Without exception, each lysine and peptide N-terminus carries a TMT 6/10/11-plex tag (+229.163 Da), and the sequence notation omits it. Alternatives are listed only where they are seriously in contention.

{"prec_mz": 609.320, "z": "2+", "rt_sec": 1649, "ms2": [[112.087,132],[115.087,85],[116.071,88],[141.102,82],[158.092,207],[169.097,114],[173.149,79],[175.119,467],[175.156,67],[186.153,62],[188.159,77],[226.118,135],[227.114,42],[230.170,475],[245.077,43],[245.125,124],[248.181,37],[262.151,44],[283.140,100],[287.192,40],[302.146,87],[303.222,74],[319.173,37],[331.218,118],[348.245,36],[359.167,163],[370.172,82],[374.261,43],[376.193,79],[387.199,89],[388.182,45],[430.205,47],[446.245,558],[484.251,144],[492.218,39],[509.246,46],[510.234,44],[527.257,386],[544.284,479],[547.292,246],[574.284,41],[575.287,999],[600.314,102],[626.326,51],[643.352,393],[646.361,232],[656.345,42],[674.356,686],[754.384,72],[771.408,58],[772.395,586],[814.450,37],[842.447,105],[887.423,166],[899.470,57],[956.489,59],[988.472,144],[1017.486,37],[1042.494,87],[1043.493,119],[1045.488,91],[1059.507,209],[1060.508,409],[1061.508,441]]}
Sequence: TDEVPAGGSR
ID confidence: 99%
Formula: C47[13C]4H85N14[15N]O19
Monoisotopic mass: 1216.6251 Da
Taxon: Homo sapiens
Measured neutral mass: 1216.625 Da
Order taken from the database: none
Assignments:
175.12	y1
262.15	y2
319.17	y3
376.19	y4
544.28	y6
643.35	y7
772.40	y8
887.42	y9
331.22	b1
446.25	b2
575.29	b3
674.36	b4
771.41	b5
842.45	b6
899.47	b7
956.49	b8
158.09	y1-NH3
245.13	y2-NH3
302.15	y3-NH3
359.17	y4-NH3
430.21	y5-NH3
527.26	y6-NH3
626.33	y7-NH3
754.38	y8-H2O
656.35	b4-H2O
303.22	a1
547.29	a3
646.36	a4
814.45	a6
600.31	precursor-H2O^2
141.10	PA-CO internal
169.10	PA internal
226.12	PAG internal
245.08	DE internal
283.14	PAGG internal
370.17	PAGGS internal
112.09	imm R-NH3
230.17	cleaved tag

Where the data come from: The sample is from Homo sapiens. Sample details: strain: HUDEP2; material: cells; mixed conditions: wild type and HBB knockout. Proteins were subjected to digestion with trypsin. Data were collected with HCD fragmentation on LTQ Orbitrap.